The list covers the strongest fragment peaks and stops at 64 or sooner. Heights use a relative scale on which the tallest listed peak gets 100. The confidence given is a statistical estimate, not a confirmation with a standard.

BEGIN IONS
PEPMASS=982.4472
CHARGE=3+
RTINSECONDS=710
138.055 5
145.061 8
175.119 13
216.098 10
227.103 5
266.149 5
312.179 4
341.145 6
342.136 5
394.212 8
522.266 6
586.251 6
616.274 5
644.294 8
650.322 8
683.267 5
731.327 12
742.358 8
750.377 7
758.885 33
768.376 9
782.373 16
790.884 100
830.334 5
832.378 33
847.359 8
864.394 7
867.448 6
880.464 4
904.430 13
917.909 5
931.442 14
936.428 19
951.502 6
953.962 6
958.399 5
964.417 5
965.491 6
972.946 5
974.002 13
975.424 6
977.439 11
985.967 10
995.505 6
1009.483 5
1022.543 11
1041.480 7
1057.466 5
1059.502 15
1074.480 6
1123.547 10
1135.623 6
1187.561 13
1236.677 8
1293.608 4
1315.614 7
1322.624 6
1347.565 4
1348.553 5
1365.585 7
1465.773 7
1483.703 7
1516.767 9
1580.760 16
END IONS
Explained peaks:
  145.06 b2+
  175.12 y1+
  216.10 b3+
  227.10 int PE
  266.15 int PPA
  312.18 y2+
  341.15 int PEN
  394.21 int PPAQ
  522.27 int PPAQQ
  586.25 b7+
  616.27 int PENFQ
  644.29 y5+
  650.32 int PPAQQQ
  683.27 b8-NH3+
  731.33 y6+
  742.36 y13++
  758.89 y14-CH4SO++
  768.38 y7-CH4SO+
  782.37 y14-NH3++
  790.88 y14++
  830.33 b9-NH3+
  832.38 y7+
  847.36 b9+
  864.39 y15++
  867.45 y8-CH4SO+
  904.43 y17-CH4SO++
  931.44 y8+
  936.43 y17++
  953.96 y18-CH4SO++
  958.40 b10-NH3+
  975.42 b10+
  985.97 y18++
  995.51 y9-CH4SO+
  1041.48 y9-H2O+
  1057.47 b11-NH3+
  1059.50 y9+
  1074.48 b11+
  1187.56 y10+
  1293.61 y23++
  1315.61 y11+
  1347.57 b14-H2O+
  1348.55 b14-NH3+
  1365.59 b14+
  1483.70 y13+
  1516.77 y14-CH4SO+
  1580.76 y14+
Top candidate: SGASGPENFQVGSM[+15.9949]PPAQQQVTSGQM[+15.9949]HR
ID confidence: secure
Mods: oxidation on M14 and oxidation on M26 | Molecular formula: C120H189N39O44S2 | Calculated monoisotopic mass: 2944.3192 Da | Cleavages seen: 19 of 27 | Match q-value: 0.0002 | Measured neutral mass: 2944.320 Da

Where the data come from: Single run from the rat cardiomyoblast cell line H9c2, labelled GA. Experimental condition: strain: H9c2. Proteolysis was carried out with trypsin. How were the ions fragmented? By HCD.